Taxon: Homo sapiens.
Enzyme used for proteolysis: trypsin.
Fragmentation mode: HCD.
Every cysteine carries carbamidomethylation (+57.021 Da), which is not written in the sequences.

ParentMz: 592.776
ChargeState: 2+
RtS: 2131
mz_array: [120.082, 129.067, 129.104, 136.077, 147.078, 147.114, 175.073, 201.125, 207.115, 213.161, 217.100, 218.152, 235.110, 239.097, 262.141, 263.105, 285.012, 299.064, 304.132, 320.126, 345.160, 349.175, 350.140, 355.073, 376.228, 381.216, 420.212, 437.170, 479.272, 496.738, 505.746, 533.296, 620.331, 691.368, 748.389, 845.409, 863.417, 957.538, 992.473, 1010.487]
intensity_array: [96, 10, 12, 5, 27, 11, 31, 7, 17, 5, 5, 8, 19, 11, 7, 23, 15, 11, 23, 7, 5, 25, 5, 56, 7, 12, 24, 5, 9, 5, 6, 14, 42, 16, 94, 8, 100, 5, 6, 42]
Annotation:
m/z 147.114: y1 +K
m/z 262.141: y2 +D
m/z 349.175: y3 +S
m/z 420.212: y4 +A
m/z 533.296: y5 +L
m/z 620.331: y6 +S
m/z 691.368: y7 +A
m/z 748.389: y8 +G
m/z 863.417: y9 +D
m/z 1010.487: y10 +F
m/z 505.746: y10^2
m/z 175.073: b2 +SS
m/z 437.170: b4 +FD
m/z 129.104: y1-18
m/z 845.409: y9-18
m/z 992.473: y10-18
m/z 496.738: y10-18^2
m/z 304.132: b3-18
m/z 147.078: a2
m/z 129.067: GA internal
m/z 201.125: SL internal
m/z 207.115: SF-28 internal
m/z 217.100: SF-18 internal
m/z 235.110: SF internal
m/z 263.105: FD internal
m/z 320.126: FDG internal
m/z 350.140: SFD internal
m/z 120.082: imm(F)
Call: SSFDGASLASDK (confidence 0.99)
Mods: none
Molecular formula: C49H77N13O21
Calculated mass: 1183.5357 Da
Backbone bonds with an ion: 10 of 11
Protein: GRAM domain-containing protein 2B (GRAMD2B, Q96HH9)